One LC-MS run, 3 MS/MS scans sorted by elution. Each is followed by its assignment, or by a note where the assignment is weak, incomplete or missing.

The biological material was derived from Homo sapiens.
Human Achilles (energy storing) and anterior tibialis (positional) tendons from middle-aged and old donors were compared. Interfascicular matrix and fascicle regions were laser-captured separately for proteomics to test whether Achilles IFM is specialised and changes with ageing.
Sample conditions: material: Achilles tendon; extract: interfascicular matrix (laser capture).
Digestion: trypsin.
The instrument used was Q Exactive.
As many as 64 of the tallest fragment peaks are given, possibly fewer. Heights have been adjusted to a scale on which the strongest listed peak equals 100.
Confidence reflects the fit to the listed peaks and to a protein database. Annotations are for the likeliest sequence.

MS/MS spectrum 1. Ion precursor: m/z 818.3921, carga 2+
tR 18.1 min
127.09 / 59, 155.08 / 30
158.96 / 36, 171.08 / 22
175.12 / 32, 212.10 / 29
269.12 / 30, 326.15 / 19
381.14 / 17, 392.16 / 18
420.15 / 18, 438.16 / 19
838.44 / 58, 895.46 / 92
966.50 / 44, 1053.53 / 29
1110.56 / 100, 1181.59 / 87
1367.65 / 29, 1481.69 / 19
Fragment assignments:
ion	m/z
y1 +R	175.12
y8	838.44
y9 +G	895.46
y10 +A	966.50
y11 +S	1053.53
y12 +G	1110.56
y13 +A	1181.59
y15 +GE	1367.65
y16 +N	1481.69
b2 +GP	155.08
b3 +N	269.12
b4 +G	326.15
b5-NH3	438.16
a2	127.09
internal-GP(+15.99)	171.08
internal-PN	212.10
Likeliest peptide: GPNGEAGSAGP(+15.99)P(+15.99)GPP(+15.99)GLR
Conf.: 0.35
Other contenders: GPNGEAGSAGPP(+15.99)GP(+15.99)P(+15.99)GLR [0.35]; another sequence or form [0.30]
The site of the modification is ambiguous.

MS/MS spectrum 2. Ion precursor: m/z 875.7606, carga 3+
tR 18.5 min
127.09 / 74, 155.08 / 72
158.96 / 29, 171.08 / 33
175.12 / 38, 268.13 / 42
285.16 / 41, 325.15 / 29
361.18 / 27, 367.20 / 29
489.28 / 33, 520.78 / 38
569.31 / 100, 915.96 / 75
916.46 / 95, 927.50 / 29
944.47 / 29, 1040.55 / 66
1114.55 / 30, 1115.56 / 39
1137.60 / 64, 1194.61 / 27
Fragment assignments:
ion	m/z
y1 +R	175.12
y3 +GE	361.18
y4 +K	489.28
y9	927.50
y10 +P(+15.99)	1040.55
y10++	520.78
y11 +P	1137.60
y11++	569.31
y12 +G	1194.61
y20++	915.96
y21++ +G	944.47
y25++	1114.55
internal-GP-CO	127.09
internal-GP	155.08
internal-P(+15.99)G	171.08
internal-GPP(+15.99)	268.13
internal-QGV	285.16
internal-GGPP(+15.99)	325.15
internal-PP(+15.99)GV	367.20
y20++ iso1	916.46
Likeliest peptide: GEGGPP(+15.99)GVAGPP(+15.99)GGSGPAGPP(+15.99)GPQGVKGER
Conf.: 0.35
Other contenders: another sequence or form [0.65]

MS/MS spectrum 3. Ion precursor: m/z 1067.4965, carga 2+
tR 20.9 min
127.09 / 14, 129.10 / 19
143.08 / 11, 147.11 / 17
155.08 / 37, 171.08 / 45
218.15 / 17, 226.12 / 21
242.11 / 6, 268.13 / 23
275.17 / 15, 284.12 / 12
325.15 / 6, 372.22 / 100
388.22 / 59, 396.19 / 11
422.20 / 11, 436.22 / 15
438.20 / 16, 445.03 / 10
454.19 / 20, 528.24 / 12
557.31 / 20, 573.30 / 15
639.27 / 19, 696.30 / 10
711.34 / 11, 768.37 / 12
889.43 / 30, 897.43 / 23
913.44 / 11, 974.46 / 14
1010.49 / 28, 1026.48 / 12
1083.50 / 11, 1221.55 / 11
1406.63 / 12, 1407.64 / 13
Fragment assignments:
ion	m/z
y1 +K	147.11
y2 +A	218.15
y3 +G	275.17
y4 +P(+15.99)	388.22
y6 +GQ	573.30
y10	913.44
y11 +P(+15.99)	1026.48
y12 +G	1083.50
y20++	897.43
y22++ +PG	974.46
b3 +GEP	284.12
b5 +GP	438.20
b14	1221.55
y1-H2O	129.10
internal-GPA	226.12
internal-AGP(+15.99)	242.11
internal-GPP(+15.99)	268.13
internal-GPP(+15.99)G	325.15
internal-P(+15.99)GPAG	396.19
internal-PGPP(+15.99)G	422.20
internal-PP(+15.99)GPA	436.22
internal-P(+15.99)PGAD	454.19
Likeliest peptide: GEPGPP(+15.99)GPAGFAGP(+15.99)PGADGQP(+15.99)GAK
Conf.: 0.20
Other contenders: GEPGPP(+15.99)GPAGFAGPP(+15.99)GADGQP(+15.99)GAK [0.15]; GEPGPP(+15.99)GPAGFAGP(+15.99)P(+15.99)GADGQPGAK [0.10]; another sequence or form [0.55]
The site of the modification is ambiguous.